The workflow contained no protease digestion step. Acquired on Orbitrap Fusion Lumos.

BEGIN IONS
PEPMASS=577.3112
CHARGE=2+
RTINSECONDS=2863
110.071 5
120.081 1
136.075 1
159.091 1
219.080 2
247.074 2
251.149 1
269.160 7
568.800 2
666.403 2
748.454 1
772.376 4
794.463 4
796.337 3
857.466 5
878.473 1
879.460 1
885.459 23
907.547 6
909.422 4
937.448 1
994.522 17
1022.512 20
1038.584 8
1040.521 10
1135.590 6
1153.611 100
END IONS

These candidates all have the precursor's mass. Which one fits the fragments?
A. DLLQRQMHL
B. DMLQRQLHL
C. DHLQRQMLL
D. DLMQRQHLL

Choose B, DMLQRQLHL. The matched b and y ions number 4 for A, 9 for B, 3 for C and 6 for D.

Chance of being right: 99%
Annotated peaks:
269.16	y2+ +HL
666.40	y5+ +RQL
794.46	y6+ +Q
907.55	y7+ +L
1038.58	y8+ +M
247.07	b2+ +DM
772.38	b6+
885.46	b7+ +L
1022.51	b8+ +H
251.15	y2-H2O+
219.08	a2+
857.47	a7+
994.52	a8+
568.80	precursor-NH3++
1153.61	precursor+
110.07	imm(H)